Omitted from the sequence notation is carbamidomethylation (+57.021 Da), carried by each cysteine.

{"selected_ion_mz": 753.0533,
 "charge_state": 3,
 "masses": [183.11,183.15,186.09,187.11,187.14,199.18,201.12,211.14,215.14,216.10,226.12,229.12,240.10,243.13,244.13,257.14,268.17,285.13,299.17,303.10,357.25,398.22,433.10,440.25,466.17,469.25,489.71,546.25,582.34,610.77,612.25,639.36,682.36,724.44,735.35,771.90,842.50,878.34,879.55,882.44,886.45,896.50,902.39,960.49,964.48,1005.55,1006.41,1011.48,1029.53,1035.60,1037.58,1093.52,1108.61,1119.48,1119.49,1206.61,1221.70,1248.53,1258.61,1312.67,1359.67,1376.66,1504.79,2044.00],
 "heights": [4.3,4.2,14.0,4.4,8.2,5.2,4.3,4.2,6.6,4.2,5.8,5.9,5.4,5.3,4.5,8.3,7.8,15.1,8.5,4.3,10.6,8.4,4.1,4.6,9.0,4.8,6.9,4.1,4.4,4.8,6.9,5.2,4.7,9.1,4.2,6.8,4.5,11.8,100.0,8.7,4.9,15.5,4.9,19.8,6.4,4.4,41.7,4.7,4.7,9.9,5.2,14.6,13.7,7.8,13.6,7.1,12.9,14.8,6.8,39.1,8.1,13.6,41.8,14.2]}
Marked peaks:
ion	m/z
y3 +PIK	357.25
y7	842.50
y11	1258.61
y12 +T	1359.67
y16²⁺	886.45
b2 +ID	229.12
a2	201.12
Plausible peptides:
* IDKEALDLTGDEDLEKDPIK	fairly high, 90%
PTMs: none
Formula: C97H161N23O38
Monoisotopic mass: 2256.1373 Da
Precursor error: +0.3 ppm
Backbone bonds with an ion: 6 of 19
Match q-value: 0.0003
Protein: 20S rRNA accumulation protein 4 (TSR4, P25040)
Organism: Saccharomyces cerevisiae
Stretches of unproven order: I1-D2, K3-E4, A5-L8, G10-D13, L14-D17, P18-K20

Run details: This one is from Saccharomyces cerevisiae. Experimental condition: material: affinity pull-down eluate. Peptides were produced with trypsin as the protease. These spectra were measured on Orbitrap Fusion Lumos. Fragment m/z values are singly charged equivalents where a charge could be assigned, and as recorded otherwise.